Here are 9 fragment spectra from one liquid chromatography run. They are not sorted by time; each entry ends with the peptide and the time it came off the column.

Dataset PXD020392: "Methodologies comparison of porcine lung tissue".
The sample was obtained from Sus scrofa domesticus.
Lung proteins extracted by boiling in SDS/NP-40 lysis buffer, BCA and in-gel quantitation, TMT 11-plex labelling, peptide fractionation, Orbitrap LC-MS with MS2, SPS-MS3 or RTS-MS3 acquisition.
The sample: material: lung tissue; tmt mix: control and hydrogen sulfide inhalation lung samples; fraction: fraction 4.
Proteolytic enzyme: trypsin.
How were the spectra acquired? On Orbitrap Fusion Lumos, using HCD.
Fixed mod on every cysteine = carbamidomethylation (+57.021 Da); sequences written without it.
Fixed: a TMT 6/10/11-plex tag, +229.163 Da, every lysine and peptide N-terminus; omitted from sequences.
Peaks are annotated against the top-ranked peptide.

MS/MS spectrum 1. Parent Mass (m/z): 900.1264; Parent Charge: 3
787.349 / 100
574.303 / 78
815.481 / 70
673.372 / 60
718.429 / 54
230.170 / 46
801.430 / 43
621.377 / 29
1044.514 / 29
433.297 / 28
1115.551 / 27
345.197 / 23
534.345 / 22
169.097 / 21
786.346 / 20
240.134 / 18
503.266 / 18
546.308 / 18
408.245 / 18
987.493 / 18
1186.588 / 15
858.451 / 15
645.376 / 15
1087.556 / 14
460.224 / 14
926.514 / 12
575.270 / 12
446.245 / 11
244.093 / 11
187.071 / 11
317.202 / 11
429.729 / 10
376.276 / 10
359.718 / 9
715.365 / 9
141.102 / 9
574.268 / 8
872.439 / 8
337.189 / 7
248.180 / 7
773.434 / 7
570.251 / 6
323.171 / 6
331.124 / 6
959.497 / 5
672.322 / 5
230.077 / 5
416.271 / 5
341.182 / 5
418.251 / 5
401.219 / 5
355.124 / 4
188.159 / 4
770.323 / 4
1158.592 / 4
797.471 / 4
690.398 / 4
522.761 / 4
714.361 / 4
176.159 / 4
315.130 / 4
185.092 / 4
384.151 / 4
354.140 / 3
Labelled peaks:
376.28  y_1+
433.30  y_2+
534.35  y_3+
621.38  y_4+
718.43  y_5+
359.72  y_5++
815.48  y_6+
408.25  y_6++
317.20  b_1+
446.25  b_2+
503.27  b_3+
574.30  b_4+
673.37  b_5+
801.43  b_6+
858.45  b_7+
987.49  b_8+
1044.51  b_9+
1115.55  b_10+
1186.59  b_11+
416.27  y_2-NH3+
797.47  y_6-H2O+
926.51  y_7-NH3+
418.25  a_2+
546.31  a_4+
645.38  a_5+
773.43  a_6+
959.50  a_8+
1087.56  a_10+
1158.59  a_11+
141.10  internal AP-CO
169.10  internal AP
185.09  internal PS
187.07  internal EG
230.08  internal GGD
240.13  internal AAP
244.09  internal DQ
315.13  internal QGE
323.17  internal QPP
331.12  internal TGGD
341.18  internal PAAT
230.17  intact tag
Proposed peptides:
1) SEGAVQGEGAAPAATGGDQPPSTGK | near certain
RT (min): 76.9

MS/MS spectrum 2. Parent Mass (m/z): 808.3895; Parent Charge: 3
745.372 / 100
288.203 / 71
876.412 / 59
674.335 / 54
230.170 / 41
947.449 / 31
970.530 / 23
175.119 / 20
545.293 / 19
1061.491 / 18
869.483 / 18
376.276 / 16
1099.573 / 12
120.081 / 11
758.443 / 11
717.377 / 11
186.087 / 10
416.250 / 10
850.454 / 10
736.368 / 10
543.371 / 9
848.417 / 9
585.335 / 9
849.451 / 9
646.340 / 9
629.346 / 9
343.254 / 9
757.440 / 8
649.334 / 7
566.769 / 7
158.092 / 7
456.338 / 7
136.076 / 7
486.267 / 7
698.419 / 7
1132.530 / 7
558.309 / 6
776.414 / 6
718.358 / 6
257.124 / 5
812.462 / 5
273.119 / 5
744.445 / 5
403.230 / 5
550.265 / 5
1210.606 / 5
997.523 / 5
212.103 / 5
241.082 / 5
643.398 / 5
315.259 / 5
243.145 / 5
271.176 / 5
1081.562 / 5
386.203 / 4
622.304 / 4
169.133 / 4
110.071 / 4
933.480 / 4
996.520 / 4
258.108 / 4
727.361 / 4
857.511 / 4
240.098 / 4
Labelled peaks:
175.12  y_1+
288.20  y_2+
403.23  y_3+
550.27  y_4+
649.33  y_5+
933.48  y_8+
416.25  b_1+
545.29  b_2+
674.34  b_3+
745.37  b_4+
876.41  b_5+
947.45  b_6+
1061.49  b_7+
1132.53  b_8+
158.09  y_1-NH3+
271.18  y_2-NH3+
386.20  y_3-NH3+
486.27  y_4-CH4SO+
585.34  y_5-CH4SO+
698.42  y_6-CH4SO+
812.46  y_7-CH4SO+
869.48  y_8-CH4SO+
970.53  y_9-CH4SO+
1099.57  y_10-CH4SO+
727.36  b_4-H2O+
646.34  a_3+
717.38  a_4+
848.42  a_5+
186.09  internal AN
240.10  internal QE-H2O
257.12  internal ANA
258.11  internal QE
273.12  internal TGN
230.17  intact tag
Proposed peptides:
1) WEEAMANAQETGNLVM[+15.9949]DIR | near certain
RT (min): 151.6

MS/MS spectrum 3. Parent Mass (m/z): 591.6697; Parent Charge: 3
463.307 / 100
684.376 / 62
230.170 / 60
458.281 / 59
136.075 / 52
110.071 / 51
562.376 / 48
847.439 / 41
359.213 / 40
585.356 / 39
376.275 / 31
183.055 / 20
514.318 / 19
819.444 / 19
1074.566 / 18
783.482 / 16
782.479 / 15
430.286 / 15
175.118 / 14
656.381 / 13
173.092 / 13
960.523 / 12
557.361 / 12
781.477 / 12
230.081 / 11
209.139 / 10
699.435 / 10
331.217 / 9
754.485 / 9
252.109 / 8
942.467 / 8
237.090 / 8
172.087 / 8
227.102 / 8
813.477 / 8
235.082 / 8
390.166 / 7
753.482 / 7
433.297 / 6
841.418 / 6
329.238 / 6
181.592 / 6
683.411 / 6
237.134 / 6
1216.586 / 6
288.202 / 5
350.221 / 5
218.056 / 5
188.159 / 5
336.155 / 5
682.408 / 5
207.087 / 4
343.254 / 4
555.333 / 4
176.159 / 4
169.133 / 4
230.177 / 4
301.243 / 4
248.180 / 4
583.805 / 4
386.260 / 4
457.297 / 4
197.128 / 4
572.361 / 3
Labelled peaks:
376.28  y_1+
463.31  y_2+
562.38  y_3+
699.44  y_4+
350.22  y_4++
813.48  y_5+
359.21  b_1+
458.28  b_2+
555.33  b_3+
684.38  b_4+
847.44  b_5+
960.52  b_6+
1074.57  b_7+
682.41  y_4-NH3+
331.22  a_1+
430.29  a_2+
656.38  a_4+
819.44  a_5+
169.13  internal VP-CO
197.13  internal VP
209.14  internal HV-CO
227.10  internal PE
237.13  internal HV
252.11  internal NH
390.17  internal PEY
110.07  immonium H
136.08  immonium Y
230.17  intact tag
Proposed peptides:
1) EVPEYLNHVSK | near certain
RT (min): 95.3

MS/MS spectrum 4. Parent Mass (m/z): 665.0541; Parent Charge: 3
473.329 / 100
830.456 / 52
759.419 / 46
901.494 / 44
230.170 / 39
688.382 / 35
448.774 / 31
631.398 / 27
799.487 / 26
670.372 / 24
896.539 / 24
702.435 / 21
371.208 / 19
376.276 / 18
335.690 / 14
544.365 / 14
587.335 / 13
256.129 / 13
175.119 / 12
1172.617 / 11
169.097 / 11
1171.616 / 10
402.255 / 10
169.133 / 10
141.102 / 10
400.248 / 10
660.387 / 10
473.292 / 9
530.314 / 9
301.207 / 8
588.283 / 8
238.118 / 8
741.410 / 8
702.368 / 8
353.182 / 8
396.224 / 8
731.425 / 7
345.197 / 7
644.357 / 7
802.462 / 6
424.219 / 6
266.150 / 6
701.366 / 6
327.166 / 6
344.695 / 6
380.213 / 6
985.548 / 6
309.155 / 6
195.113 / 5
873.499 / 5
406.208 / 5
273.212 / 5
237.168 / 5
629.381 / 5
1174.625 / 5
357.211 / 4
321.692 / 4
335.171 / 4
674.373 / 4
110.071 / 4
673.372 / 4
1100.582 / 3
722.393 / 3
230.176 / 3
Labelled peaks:
376.28  y_1+
473.33  y_2+
237.17  y_2++
544.37  y_3+
631.40  y_4+
702.44  y_5+
799.49  y_6+
400.25  y_6++
896.54  y_7+
448.77  y_7++
301.21  b_1+
402.26  b_2+
473.29  b_3+
530.31  b_4+
587.34  b_5+
688.38  b_6+
759.42  b_7+
830.46  b_8+
901.49  b_9+
670.37  b_6-H2O+
741.41  b_7-H2O+
273.21  a_1+
660.39  a_6+
731.43  a_7+
802.46  a_8+
873.50  a_9+
141.10  internal AP-CO
169.10  internal AP
195.11  internal PP
238.12  internal PAS-H2O
256.13  internal PAS
266.15  internal PPA
327.17  internal PASA
353.18  internal PPAS
424.22  internal PPASA
230.17  intact tag
Proposed peptides:
1) ATAGGTAAAPVPPASAPK | near certain
RT (min): 79.0

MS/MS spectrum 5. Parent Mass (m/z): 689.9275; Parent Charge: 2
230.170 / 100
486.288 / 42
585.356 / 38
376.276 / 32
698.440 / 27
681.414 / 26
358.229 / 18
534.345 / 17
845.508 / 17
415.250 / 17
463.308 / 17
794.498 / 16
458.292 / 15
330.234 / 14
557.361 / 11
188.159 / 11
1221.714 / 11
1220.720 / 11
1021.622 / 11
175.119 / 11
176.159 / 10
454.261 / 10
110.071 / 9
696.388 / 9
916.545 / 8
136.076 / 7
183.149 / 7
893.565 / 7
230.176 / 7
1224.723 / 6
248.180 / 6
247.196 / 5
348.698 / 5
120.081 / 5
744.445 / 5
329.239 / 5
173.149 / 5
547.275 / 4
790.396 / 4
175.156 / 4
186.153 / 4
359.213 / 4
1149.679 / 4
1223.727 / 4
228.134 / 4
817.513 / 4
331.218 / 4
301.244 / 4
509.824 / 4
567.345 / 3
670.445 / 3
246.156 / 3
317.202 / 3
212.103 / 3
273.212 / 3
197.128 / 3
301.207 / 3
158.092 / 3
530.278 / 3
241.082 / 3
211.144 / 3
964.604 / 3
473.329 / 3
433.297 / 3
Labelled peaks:
376.28  y_1+
463.31  y_2+
534.35  y_3+
681.41  y_4+
794.50  y_5+
893.57  y_6+
964.60  y_7+
1021.62  y_8+
358.23  b_1+
415.25  b_2+
486.29  b_3+
585.36  b_4+
698.44  b_5+
845.51  b_6+
916.55  b_7+
567.35  b_4-H2O+
330.23  a_1+
458.29  a_3+
557.36  a_4+
670.45  a_5+
817.51  a_6+
228.13  internal GAV
120.08  immonium F
230.17  intact tag
Proposed peptides:
1) QGAVLFASK | near certain
RT (min): 103.8

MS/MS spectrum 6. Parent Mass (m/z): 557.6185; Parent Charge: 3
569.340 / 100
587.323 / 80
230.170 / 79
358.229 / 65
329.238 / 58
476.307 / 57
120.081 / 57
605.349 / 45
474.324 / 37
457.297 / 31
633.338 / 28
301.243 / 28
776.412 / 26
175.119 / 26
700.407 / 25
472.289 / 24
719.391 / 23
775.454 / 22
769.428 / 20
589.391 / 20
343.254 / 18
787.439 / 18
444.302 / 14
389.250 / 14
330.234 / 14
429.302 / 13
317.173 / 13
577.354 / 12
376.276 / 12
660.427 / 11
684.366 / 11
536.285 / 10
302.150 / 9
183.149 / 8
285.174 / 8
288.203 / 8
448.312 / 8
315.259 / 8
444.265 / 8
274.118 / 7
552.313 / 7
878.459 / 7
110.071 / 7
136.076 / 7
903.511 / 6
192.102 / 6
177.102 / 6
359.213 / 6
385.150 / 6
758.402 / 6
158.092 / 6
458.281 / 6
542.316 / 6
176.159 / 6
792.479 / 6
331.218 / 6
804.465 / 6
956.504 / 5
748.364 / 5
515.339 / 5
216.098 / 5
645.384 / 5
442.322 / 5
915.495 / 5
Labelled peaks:
175.12  y_1+
288.20  y_2+
389.25  y_3+
536.29  y_4+
633.34  y_5+
317.17  y_5++
748.36  y_6+
329.24  b_1+
476.31  b_2+
605.35  b_3+
719.39  b_4+
776.41  b_5+
158.09  y_1-NH3+
472.29  y_4-CH4SO+
569.34  y_5-CH4SO+
285.17  y_5-CH4SO++
684.37  y_6-CH4SO+
758.40  b_5-H2O+
301.24  a_1+
448.31  a_2+
577.35  a_3+
120.08  immonium F
230.17  intact tag
Proposed peptides:
1) VFENGFDPM[+15.9949]TLR | near certain
RT (min): 129.3

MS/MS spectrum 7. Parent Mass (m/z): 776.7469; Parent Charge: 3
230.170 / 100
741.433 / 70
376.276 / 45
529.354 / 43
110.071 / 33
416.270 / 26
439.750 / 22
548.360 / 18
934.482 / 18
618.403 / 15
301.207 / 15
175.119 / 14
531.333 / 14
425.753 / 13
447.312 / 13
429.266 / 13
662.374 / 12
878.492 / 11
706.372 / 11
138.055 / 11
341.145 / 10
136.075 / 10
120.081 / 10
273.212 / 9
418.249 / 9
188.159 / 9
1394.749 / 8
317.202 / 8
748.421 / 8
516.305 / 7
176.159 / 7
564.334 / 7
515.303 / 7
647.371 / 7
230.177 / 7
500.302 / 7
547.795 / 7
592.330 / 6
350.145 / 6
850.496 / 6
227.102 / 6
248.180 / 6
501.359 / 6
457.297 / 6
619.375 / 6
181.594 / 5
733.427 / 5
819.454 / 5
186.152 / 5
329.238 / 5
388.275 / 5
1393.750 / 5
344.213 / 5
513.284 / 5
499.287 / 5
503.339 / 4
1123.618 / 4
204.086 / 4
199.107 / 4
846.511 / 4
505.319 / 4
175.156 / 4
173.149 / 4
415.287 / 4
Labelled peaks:
376.28  y_1+
447.31  y_2+
548.36  y_3+
317.20  b_1+
416.27  b_2+
529.35  b_3+
741.43  b_5+
878.49  b_6+
439.75  b_6++
513.28  b_7++
531.33  y_3-NH3+
547.80  b_8-H2O++
388.28  a_2+
501.36  a_3+
850.50  a_6+
199.11  internal PE-CO
227.10  internal PE
341.15  internal PEN
350.15  internal PDH
110.07  immonium H
120.08  immonium F
230.17  intact tag
Proposed peptides:
1) SVLPDHFSPENVNDTAK | near certain
RT (min): 109.1

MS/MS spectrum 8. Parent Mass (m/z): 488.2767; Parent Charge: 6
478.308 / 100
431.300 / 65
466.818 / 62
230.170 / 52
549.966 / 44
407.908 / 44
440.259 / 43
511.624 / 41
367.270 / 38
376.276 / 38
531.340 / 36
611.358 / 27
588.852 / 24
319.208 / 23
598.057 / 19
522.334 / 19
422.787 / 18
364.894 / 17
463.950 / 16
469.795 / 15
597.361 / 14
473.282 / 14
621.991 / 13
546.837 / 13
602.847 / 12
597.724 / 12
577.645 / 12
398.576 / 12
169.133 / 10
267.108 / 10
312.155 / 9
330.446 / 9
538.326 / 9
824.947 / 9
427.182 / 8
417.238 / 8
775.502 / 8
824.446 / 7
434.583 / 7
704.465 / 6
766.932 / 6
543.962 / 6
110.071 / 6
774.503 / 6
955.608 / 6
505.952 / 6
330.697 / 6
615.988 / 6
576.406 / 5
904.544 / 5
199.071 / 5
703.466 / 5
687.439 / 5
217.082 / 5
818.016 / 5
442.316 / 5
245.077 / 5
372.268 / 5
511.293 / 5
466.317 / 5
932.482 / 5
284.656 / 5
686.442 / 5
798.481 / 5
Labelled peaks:
376.28  y_1+
367.27  y_2++
431.30  y_3++
466.82  y_4++
531.34  y_5++
588.85  y_6++
372.27  b_2++
955.61  b_4+
478.31  b_4++
319.21  b_4+++
546.84  b_5++
364.89  b_5+++
611.36  b_6++
407.91  b_6+++
440.26  b_7+++
473.28  b_8+++
766.93  b_9++
511.62  b_9+++
824.45  b_10++
549.97  b_10+++
932.48  b_12++
621.99  b_12+++
422.79  y_3-NH3++
522.33  y_5-H2O++
469.80  b_4-NH3++
538.33  b_5-NH3++
602.85  b_6-NH3++
199.07  internal DT-H2O
217.08  internal DT
245.08  internal DE
267.11  internal HE
312.16  internal PVD
427.18  internal PVDD
110.07  immonium H
230.17  intact tag
824.95  b_10++ isotope
Proposed peptides:
1) RKPDHEPVDDTDEAQKK | near certain
RT (min): 54.7

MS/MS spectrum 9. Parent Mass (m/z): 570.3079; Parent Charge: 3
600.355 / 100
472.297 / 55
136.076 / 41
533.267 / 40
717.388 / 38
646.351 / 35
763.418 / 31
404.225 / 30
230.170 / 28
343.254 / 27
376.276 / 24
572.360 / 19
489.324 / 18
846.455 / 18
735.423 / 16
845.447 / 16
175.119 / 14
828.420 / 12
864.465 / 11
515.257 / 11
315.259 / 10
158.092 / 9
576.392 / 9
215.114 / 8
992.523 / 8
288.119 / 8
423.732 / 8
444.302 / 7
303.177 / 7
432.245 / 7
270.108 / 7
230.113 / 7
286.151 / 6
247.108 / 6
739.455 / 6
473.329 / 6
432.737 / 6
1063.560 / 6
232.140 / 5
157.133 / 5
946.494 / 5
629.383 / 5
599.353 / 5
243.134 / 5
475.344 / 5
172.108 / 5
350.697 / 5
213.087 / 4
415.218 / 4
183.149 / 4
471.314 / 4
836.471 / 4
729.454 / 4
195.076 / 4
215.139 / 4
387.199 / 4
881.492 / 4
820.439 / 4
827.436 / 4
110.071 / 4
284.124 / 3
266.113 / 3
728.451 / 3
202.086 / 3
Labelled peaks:
175.12  y_1+
232.14  y_2+
303.18  y_3+
404.23  y_4+
533.27  y_5+
646.35  y_6+
717.39  y_7+
845.45  y_8+
946.49  y_9+
343.25  b_1+
472.30  b_2+
600.36  b_3+
763.42  b_4+
864.47  b_5+
992.52  b_6+
1063.56  b_7+
158.09  y_1-NH3+
215.11  y_2-NH3+
286.15  y_3-NH3+
387.20  y_4-NH3+
515.26  y_5-H2O+
827.44  y_8-H2O+
828.42  y_8-NH3+
846.46  b_5-H2O+
315.26  a_1+
444.30  a_2+
572.36  a_3+
735.42  a_4+
836.47  a_5+
215.14  internal IE-CO
230.11  internal TQ
243.13  internal IE
415.22  internal AIET
136.08  immonium Y
230.17  intact tag
Proposed peptides:
1) LEQYTQAIETAGR | near certain
RT (min): 124.3